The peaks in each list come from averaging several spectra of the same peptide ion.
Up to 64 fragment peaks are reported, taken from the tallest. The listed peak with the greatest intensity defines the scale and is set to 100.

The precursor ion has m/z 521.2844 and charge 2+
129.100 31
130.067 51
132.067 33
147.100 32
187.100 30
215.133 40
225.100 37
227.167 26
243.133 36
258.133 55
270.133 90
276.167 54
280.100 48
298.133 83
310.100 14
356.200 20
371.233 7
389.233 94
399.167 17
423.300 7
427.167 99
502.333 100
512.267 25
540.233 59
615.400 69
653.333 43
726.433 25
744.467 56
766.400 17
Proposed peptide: Q(pyro)WELLLEK, very high
PTMs: cyclisation to pyroglutamate on Q1 | Calculated mass: 1040.5542 Da | Explained intensity: 63% | Backbone bonds with an ion: 5 of 7 | Protein: Spectrin alpha chain, non-erythrocytic 1 (Sptan1, P16086) | Protein positions: 130-137
Fragment annotation:
129.100 31 y1-H2O
130.067 51 ?
132.067 33 ?
147.100 32 ?
187.100 30 ?
215.133 40 ?
225.100 37 ?
227.167 26 ?
243.133 36 int(EL)
258.133 55 ?
270.133 90 a2
276.167 54 ?
280.100 48 b2-H2O
298.133 83 ?
310.100 14 ?
356.200 20 ?
371.233 7 y3-H2O
389.233 94 y3
399.167 17 a3
423.300 7 ?
427.167 99 b3
502.333 100 y4
512.267 25 precursor-H2O++
540.233 59 b4
615.400 69 y5
653.333 43 b5
726.433 25 y6-H2O
744.467 56 y6
766.400 17 b6

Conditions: Sample from Rattus norvegicus. MS2 fragmentation method: CID.